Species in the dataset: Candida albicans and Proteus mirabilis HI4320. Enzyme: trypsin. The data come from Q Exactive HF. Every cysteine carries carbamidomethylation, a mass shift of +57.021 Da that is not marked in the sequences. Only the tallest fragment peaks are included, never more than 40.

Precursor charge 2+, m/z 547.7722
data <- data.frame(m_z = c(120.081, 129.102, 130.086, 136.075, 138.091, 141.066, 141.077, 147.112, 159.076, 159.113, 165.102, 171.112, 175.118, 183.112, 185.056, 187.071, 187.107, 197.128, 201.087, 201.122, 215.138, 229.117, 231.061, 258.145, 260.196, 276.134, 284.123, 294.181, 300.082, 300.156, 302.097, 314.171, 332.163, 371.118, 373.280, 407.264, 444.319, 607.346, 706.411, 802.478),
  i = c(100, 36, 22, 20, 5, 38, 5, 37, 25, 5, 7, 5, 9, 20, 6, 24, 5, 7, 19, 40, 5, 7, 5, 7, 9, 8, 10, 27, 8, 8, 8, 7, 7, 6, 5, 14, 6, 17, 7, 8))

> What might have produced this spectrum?
#1 ADDSVAEIFK (prob. 0.99)

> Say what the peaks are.
* 147.112 = y1
* 294.181 = y2
* 407.264 = y3
* 607.346 = y5
* 706.411 = y6
* 187.071 = b2
* 302.097 = b3
* 129.102 = y1-H2O
* 130.086 = y1-NH3
* 371.118 = b4-H2O
* 159.076 = a2
* 159.113 = int SV-CO
* 171.112 = int VA
* 187.107 = int SV
* 201.087 = int AE
* 231.061 = int DD
* 258.145 = int SVA
* 300.156 = int VAE
* 314.171 = int AEI
* 120.081 = imm(F)